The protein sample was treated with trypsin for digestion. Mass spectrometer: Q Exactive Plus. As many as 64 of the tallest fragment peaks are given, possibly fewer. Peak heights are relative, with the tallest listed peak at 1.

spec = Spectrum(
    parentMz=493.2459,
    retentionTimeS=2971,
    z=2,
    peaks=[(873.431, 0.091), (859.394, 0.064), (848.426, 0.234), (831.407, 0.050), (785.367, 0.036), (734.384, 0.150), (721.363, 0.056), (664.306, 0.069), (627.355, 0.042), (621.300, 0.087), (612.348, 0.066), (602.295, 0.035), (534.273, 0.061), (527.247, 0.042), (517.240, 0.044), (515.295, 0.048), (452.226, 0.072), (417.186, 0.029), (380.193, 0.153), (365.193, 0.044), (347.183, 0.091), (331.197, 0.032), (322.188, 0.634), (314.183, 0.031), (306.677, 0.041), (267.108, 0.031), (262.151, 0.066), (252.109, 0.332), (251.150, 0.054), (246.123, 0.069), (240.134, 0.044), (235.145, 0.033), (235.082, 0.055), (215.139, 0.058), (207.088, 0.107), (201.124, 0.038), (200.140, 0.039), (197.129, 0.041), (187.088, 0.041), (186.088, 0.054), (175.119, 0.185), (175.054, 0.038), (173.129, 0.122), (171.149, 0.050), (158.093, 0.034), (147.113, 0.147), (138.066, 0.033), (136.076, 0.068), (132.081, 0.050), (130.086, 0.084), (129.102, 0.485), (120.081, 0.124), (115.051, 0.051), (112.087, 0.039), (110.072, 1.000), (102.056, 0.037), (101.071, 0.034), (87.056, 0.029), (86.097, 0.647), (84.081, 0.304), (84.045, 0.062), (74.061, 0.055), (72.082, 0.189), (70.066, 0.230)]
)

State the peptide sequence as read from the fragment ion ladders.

The precursor is at m/z 493.2459, its charge is 2+, and its neutral mass is 984.477 Da.

From a start of water plus a proton (19.018), the y ions read from the C-terminal end:
y1 175.119: +156.101 = R
y2 322.188: +147.069 = F
y4 534.273: +212.085 = a gap that may be D + P (this step gives no order)
y5 621.300: +87.027 = S
y6 734.384: +113.084 = L/I
y7 848.426: +114.042 = N
Going from the last y ion to the whole peptide (MH+): 137.06 = H

Stepping through the b ions from the N-terminus, beginning from a proton (1.007):
b2 252.109: +251.102 = a gap that may be H + N (this step gives no order)
b3 365.193: +113.084 = L/I
b4 452.226: +87.033 = S
b6 664.306: +212.080 = a gap that may be D + P (this step gives no order)
Last b ion to MH+ minus water: 303.17 = a gap that may be F + R (this step gives no order)

Sequence with mass gaps: HNLS[212.080]FR. Mass does not tell L from I, so L stands for either.

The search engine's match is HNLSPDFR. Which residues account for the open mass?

PD accounts for the 212.080 gap (calc. 212.080).
Its calculated mass is 984.478 Da, and the precursor gives 984.477.

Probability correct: 0.99
Ions assigned: 110.07: Imm-H, 86.10: Imm-L/I, 322.19: y(2), 252.11: b(2), 848.43: y(7), 70.07: Imm-P, 175.12: y(1), 734.38: y(6), 120.08: Imm-F, 173.13: internal LS-CO, 347.18: b(3)-H2O, 621.30: y(5), 452.23: b(4), 664.31: b(6), 534.27: y(4), 235.08: b(2)-NH3, 831.41: y(7)-NH3, 517.24: y(4)-NH3, 365.19: b(3), 112.09: Imm-R-NH3, 201.12: internal LS, 158.09: y(1)-NH3, 87.06: Imm-N